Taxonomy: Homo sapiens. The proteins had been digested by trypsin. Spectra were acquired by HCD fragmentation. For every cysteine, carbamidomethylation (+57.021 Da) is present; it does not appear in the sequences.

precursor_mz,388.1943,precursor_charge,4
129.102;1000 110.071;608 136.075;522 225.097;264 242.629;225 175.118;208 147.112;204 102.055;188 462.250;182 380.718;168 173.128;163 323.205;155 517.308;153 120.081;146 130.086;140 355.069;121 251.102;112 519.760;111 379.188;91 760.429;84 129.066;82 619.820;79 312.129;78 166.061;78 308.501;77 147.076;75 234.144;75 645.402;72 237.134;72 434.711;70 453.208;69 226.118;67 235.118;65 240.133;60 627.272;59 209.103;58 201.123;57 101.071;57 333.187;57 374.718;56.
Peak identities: y1 = 147.112 | y4 = 517.308 | y5 = 645.402 | y5++ = 323.205 | y6 = 760.429 | y6++ = 380.718 | y7++ = 462.250 | y7+++ = 308.501 | y8++ = 519.760 | y10++ = 619.820 | b3 = 312.129 | b6 = 627.272 | y1-H2O = 129.102 | y1-NH3 = 130.086 | a2 = 147.076 | int. SL-CO = 173.128 | int. SL = 201.123 | int. SH = 225.097 | int. HSLD = 453.208 | imm. H = 110.071 | imm. Y = 136.075
Call: SSHSLDYDKDRVK - 99%
Modifications: none | Calculated monoisotopic mass: 1548.7532 Da | Mass error: -3.3 ppm | Matched intensity: 70% | Backbone bonds with an ion: 7 of 12 | Protein match: Protein TASOR (TASOR, Q9UK61) | Location: 670-682 | Observed mass: 1548.748 Da